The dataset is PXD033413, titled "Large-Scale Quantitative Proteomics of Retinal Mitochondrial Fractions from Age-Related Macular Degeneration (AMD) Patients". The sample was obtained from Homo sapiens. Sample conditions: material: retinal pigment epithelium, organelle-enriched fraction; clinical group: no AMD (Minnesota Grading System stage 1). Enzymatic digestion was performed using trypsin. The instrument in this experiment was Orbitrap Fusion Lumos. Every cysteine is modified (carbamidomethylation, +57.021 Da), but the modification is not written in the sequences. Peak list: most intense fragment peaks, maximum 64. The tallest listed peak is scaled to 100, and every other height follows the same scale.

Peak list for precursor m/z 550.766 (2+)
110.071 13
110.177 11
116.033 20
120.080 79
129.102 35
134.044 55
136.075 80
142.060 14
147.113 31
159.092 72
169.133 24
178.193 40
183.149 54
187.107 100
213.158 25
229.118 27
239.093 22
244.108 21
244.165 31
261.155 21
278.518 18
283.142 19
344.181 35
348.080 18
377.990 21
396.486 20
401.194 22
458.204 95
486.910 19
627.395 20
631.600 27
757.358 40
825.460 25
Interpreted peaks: 134.044 = y_1; 344.181 = y_3; 458.204 = b_4; 757.358 = b_7; 116.033 = y_1-H2O; 229.118 = y_2-H2O; 187.107 = a_2; 159.092 = imm. W
Suggested sequence: DVWGIEGPID
Probability: 40%
Other possibilities: other, probability 60%